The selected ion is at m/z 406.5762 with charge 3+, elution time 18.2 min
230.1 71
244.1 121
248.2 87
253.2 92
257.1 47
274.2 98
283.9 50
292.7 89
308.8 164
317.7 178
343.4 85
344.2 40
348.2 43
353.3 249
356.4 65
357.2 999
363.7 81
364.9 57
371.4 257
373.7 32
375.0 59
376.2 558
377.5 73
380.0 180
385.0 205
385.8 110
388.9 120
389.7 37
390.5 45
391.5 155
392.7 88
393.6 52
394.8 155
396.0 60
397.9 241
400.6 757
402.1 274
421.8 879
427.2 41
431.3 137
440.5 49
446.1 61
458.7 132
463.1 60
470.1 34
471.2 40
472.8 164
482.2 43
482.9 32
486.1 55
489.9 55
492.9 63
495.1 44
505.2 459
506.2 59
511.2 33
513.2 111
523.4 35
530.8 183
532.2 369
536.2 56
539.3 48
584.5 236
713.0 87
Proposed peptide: [+229.1629]-GSLPEEK[+229.1629]
Confidence in the match: favoured
Precursor neutral mass: 1216.707 Da
Fragment annotation: 253.2 (y2++) | 292.7 (b4++) | 317.7 (y3++) | 357.2 (b5++) | 376.2 (y1) | 400.6 (parent-H2O+++) | 421.8 (b6++) | 505.2 (y2) | 506.2 (y2 13C) | 584.5 (b4)

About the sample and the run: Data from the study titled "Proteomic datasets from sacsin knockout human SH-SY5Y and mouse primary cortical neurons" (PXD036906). The material is from Mus musculus. Enzymatic digestion was performed using trypsin. The technique used to fragment the peptides was CID. Expect fragment mass errors of up to 0.5 m/z.